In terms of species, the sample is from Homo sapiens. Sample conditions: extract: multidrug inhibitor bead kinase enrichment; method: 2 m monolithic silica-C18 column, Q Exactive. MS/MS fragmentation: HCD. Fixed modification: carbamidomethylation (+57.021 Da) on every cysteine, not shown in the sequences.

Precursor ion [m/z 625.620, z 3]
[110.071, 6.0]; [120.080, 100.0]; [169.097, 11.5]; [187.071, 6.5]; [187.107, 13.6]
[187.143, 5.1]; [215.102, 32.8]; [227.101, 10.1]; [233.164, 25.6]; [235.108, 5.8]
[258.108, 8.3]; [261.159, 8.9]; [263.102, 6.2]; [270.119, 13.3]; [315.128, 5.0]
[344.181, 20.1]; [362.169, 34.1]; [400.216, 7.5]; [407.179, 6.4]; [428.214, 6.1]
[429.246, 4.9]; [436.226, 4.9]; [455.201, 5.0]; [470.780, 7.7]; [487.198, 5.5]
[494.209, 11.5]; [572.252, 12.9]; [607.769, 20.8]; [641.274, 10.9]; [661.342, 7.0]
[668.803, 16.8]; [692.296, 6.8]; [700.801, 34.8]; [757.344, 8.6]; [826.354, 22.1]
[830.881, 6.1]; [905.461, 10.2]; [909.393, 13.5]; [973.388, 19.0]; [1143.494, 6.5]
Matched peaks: imm F = 120.08, y13(2+) = 700.80, b3 = 362.17, b2 = 215.10, internal-FL-CO = 233.16, y7 = 826.35, y11(2+) = 607.77, y8 = 973.39, y13-CH4SO(2+) = 668.80, a2 = 187.11, y8-CH4SO = 909.39, y2 = 270.12, y10(2+) = 572.25, y4 = 494.21, y5 = 641.27, internal-FL = 261.16, y14(2+) = 757.34, internal-GEA = 258.11, internal-GE = 187.07, y10 = 1143.49, y3 = 407.18, internal-DF = 263.10, y15(2+) = 830.88, imm H = 110.07, internal-FS = 235.11, y8(2+) = 487.20, internal-GEAG = 315.13, y8-CH4SO(2+) = 455.20
Peptide call: VDFLGEAGIM(ox)GQFSHHN, probability 0.99
Modifications: oxidation on M10
Formula: C82H119N23O26S
Theoretical neutral mass: 1873.8417 Da
Bonds covered: 11 of 16
From protein: Ephrin type-A receptor 2 (EPHA2, P29317)
Species: Homo sapiens
Order not shown by the fragments: V1-D2, G5-E6, G8-I9, G11-Q12, H16-N17